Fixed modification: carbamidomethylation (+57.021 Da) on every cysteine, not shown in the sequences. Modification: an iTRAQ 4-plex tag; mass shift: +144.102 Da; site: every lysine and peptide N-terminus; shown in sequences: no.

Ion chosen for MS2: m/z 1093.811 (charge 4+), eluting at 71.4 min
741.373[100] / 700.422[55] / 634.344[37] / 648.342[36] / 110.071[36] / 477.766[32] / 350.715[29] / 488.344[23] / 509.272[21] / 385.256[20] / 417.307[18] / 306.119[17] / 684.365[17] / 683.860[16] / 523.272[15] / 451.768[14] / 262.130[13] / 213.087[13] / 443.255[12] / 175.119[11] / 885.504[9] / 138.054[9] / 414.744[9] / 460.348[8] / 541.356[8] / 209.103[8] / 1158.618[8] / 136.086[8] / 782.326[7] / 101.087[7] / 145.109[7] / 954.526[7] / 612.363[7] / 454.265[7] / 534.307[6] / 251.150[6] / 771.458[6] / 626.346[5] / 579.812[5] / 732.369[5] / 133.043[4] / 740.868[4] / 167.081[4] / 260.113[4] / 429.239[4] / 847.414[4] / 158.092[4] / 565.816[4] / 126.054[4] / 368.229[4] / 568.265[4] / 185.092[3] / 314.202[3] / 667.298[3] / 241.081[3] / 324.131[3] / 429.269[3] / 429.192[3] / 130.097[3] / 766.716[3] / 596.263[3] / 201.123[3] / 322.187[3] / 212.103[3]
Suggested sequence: KAPDAGGCLHADPDLGVLCPTGCQLQEALLQQERPIR (probable, 90%)
Chemical formula: C180[13C]6H307N55[15N]2O58S3
Calculated monoisotopic mass: 4371.2130 Da
Share of listed intensity explained: 67%
Bond coverage: 16 of 36
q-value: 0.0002
Protein match: Fibrinogen beta chain (FGB, P02675)
Protein's organism: Homo sapiens
Residues the ladder does not order: P3-D4, P13-D14, L15-E27, A28-E33, P35-I36
Fragment assignments:
741.373[100] <b12^2> / 700.422[55] <b4> / 634.344[37] <?> / 648.342[36] <b10^2> / 110.071[36] <Imm-H> / 477.766[32] <?> / 350.715[29] <b4^2> / 488.344[23] <b2> / 509.272[21] <?> / 385.256[20] <y3> / 417.307[18] <b1> / 306.119[17] <?> / 684.365[17] <b11^2 iso1> / 683.860[16] <b11^2> / 523.272[15] <b8^2> / 451.768[14] <?> / 262.130[13] <?> / 213.087[13] <internal-PD> / 443.255[12] <b7^2> / 175.119[11] <y1> / 885.504[9] <b7> / 138.054[9] <?> / 414.744[9] <b6^2> / 460.348[8] <a2> / 541.356[8] <y4> / 209.103[8] <internal-HA> / 1158.618[8] <b9> / 136.086[8] <?> / 782.326[7] <?> / 101.087[7] <?> / 145.109[7] <cleaved tag> / 954.526[7] <?> / 612.363[7] <y10^2> / 454.265[7] <?> / 534.307[6] <?> / 251.150[6] <internal-LH> / 771.458[6] <b5> / 626.346[5] <?> / 579.812[5] <b9^2> / 732.369[5] <b12-H2O^2> / 133.043[4] <Imm-C(cam)> / 740.868[4] <?> / 167.081[4] <?> / 260.113[4] <?> / 429.239[4] <?> / 847.414[4] <b14^2> / 158.092[4] <y1-NH3> / 565.816[4] <?> / 126.054[4] <?> / 368.229[4] <y3-NH3> / 568.265[4] <?> / 185.092[3] <internal-PD-CO> / 314.202[3] <?> / 667.298[3] <?> / 241.081[3] <?> / 324.131[3] <internal-HAD> / 429.269[3] <?> / 429.192[3] <?> / 130.097[3] <?> / 766.716[3] <?> / 596.263[3] <?> / 201.123[3] <?> / 322.187[3] <internal-LHA> / 212.103[3] <?>

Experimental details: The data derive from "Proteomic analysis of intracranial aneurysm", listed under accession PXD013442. Sample species: Homo sapiens. Experimental condition: material: brain vessel tissue; groups in itraq mix: control and three intracranial aneurysm subgroups (pooled). The digest was prepared with trypsin. MS/MS on LTQ Orbitrap, fragmentation by HCD.